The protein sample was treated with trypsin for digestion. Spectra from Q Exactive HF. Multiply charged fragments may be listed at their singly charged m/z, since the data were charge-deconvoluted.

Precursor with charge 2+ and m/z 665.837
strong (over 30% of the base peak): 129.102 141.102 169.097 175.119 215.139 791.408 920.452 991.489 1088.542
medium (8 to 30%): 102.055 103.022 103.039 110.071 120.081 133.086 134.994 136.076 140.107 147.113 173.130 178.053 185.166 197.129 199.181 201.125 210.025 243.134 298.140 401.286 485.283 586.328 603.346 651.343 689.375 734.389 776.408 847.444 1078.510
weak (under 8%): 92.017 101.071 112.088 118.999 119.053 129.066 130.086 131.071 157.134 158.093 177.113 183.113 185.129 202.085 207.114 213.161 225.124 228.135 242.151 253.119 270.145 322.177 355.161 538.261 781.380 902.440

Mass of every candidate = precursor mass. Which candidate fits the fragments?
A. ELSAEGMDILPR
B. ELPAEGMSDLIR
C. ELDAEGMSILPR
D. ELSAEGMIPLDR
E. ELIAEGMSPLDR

ELPAEGMSDLIR, labeled B. Series b and y, matched ions: 3 for A, 9 for B, 3 for C, 3 for D and 3 for E.

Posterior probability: 99%
Fragment annotation:
ion	m/z
y1 +R	175.119
y3 +LI	401.286
y5 +SD	603.346
y6 +M	734.389
y7 +G	791.408
y8 +E	920.452
y9 +A	991.489
y10 +P	1088.542
b2 +EL	243.134
y1-NH3	158.093
y8-H2O	902.440
b2-H2O	225.124
b3-H2O	322.177
a1	102.055
a2	215.139
int(PA-CO)	141.102
int(PA)	169.097
int(PAE)	298.140
int(PAEG)	355.161
immonium R-NH3	112.088